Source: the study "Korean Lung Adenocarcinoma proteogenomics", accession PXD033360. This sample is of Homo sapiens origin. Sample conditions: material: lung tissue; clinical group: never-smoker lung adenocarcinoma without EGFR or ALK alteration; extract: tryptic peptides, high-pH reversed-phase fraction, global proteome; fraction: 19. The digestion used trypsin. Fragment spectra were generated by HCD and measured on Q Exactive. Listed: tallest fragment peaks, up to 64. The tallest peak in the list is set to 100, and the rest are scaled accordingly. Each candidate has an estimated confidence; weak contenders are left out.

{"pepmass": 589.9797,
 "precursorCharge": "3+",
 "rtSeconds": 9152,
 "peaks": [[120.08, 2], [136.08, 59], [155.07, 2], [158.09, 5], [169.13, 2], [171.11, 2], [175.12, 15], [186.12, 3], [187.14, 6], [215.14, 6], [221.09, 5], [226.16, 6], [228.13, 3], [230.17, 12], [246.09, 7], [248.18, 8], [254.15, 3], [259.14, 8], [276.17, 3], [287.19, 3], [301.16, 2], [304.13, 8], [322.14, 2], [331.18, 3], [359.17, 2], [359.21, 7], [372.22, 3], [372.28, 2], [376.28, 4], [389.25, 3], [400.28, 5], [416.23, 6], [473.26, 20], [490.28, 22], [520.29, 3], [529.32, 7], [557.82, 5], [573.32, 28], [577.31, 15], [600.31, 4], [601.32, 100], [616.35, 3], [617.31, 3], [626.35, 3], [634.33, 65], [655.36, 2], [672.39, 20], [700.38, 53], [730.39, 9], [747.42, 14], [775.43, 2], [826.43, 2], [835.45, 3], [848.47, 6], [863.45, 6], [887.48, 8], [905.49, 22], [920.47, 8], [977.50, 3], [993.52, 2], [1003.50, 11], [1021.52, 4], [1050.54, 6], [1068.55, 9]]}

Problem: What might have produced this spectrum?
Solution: [TMT6plex]-EGGQVYGTLGGMLTR - 99%

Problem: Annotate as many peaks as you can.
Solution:
* 175.12 = y1
* 276.17 = y2
* 389.25 = y3
* 520.29 = y4
* 577.31 = y5
* 634.33 = y6
* 747.42 = y7
* 848.47 = y8
* 905.49 = y9
* 1068.55 = y10
* 359.21 = b1
* 416.23 = b2
* 473.26 = b3
* 601.32 = b4
* 700.38 = b5
* 863.45 = b6
* 920.47 = b7
* 1021.52 = b8
* 158.09 = y1-NH3
* 259.14 = y2-NH3
* 372.22 = y3-NH3
* 186.12 = y3-H2O++
* 617.31 = y6-NH3
* 730.39 = y7-NH3
* 887.48 = y9-H2O
* 1050.54 = y10-H2O
* 1003.50 = b8-H2O
* 573.32 = a4
* 672.39 = a5
* 835.45 = a6
* 993.52 = a8
* 171.11 = internal-LG
* 187.14 = internal-TL-CO
* 215.14 = internal-TL
* 221.09 = internal-YG
* 228.13 = internal-QV
* 246.09 = internal-GGM
* 304.13 = internal-YGT-H2O
* 322.14 = internal-YGT
* 359.17 = internal-LGGM
* 136.08 = immonium Y
* 230.17 = whole tag

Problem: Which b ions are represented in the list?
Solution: b1, b2, b3, b4, b5, b6, b7 and b8.

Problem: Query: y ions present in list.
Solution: y1, y2, y3, y4, y5, y6, y7, y8, y9 and y10.